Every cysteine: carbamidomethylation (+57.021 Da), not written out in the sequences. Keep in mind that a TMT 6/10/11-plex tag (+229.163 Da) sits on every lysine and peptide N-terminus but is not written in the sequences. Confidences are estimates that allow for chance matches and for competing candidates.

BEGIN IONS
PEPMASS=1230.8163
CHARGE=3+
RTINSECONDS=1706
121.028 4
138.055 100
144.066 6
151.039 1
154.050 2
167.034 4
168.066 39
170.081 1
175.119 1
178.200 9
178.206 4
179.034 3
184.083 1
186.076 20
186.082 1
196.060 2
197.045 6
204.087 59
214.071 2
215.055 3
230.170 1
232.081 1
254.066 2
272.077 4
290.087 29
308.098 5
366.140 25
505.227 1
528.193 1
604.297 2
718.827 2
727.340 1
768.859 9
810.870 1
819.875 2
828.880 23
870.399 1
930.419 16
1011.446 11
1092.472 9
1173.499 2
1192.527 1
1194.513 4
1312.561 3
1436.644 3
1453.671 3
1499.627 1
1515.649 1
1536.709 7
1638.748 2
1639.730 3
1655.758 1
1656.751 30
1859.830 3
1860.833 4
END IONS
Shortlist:
1. DCVSCQN[+2236.7623]VSR [good]
Modifications: an N-glycan of composition HexNAc4Hex5NeuGc2 on N7; Monoisotopic mass: 3689.4275 Da; Cleavages seen: 4 of 9; From protein: Epidermal growth factor receptor (Egfr, Q01279); Taxon: Mus musculus; Observed mass: 3689.427 Da
Labelled peaks:
138.055,HexNAc fragment oxonium
144.066,HexNAc fragment oxonium
168.066,HexNAc-2H2O oxonium
175.119,y1
186.076,HexNAc-H2O oxonium
204.087,HexNAc oxonium
230.170,tag ion
290.087,NeuGc-H2O oxonium
308.098,NeuGc oxonium
366.140,HexHexNAc oxonium
505.227,b2
528.193,Hex2HexNAc oxonium
604.297,b3
727.340,Y0++
828.880,Y1++
930.419,Y2++
1011.446,Y3++
1092.472,y9-NH3
1173.499,Y5++
1192.527,b8
1453.671,Y0
1656.751,Y1
1859.830,Y2
1860.833,Y2 13C

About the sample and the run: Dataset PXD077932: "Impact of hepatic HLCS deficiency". Sample from Mus musculus. Recorded for this sample: run type: fraction series; material: liver; genotype: Hlcs floxed; time: 24 h fasted; tmt mix: eGFP-injected control and iCre-injected Hlcs liver knockout; fraction: 17. Proteolysis: trypsin. Measured on Orbitrap Fusion Lumos (HCD).